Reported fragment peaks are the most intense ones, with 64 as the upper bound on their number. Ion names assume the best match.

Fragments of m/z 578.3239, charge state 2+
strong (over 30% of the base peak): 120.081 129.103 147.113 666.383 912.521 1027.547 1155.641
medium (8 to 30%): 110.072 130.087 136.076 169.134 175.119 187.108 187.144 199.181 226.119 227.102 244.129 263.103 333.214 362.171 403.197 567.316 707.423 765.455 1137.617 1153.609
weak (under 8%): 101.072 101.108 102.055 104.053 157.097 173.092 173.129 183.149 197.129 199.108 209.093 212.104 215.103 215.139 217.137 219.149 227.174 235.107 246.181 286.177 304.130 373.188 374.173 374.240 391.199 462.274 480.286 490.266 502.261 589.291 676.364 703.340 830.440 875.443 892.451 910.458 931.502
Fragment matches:
147.113 → y1 +K
246.181 → y2 +V
333.214 → y3 +S
480.286 → y4 +F
567.316 → y5 +S
666.383 → y6 +V
765.455 → y7 +V
912.521 → y8 +F
1027.547 → y9 +D
244.129 → b2 +KD
391.199 → b3 +F
490.266 → b4 +V
676.364 → b6 +VS
910.458 → b8 +FS
129.103 → y1-H2O
130.087 → y1-NH3
462.274 → y4-H2O
226.119 → b2-H2O
227.102 → b2-NH3
373.188 → b3-H2O
374.173 → b3-NH3
892.451 → b8-H2O
101.108 → a1
1155.641 → parent
187.108 → internal VS
235.107 → internal SF
263.103 → internal DF
286.177 → internal VVS
362.171 → internal DFV
120.081 → imm F
Possible peptides:
1) KDFVVSFSVK (confident, 99%)
PTMs: none; Formula: C55H86N12O15; Calculated mass: 1154.6336 Da; Explained intensity: 68%; Cleavages seen: 9 of 9; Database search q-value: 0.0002

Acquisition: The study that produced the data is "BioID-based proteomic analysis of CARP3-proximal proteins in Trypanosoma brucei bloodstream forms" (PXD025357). Taxonomy: Trypanosoma brucei. The sample: material: cells; time: bloodstream form. The digest was prepared with trypsin. Spectrometer: Q Exactive. Fragment peaks have been charge-reduced to 1+ wherever their charge could be determined.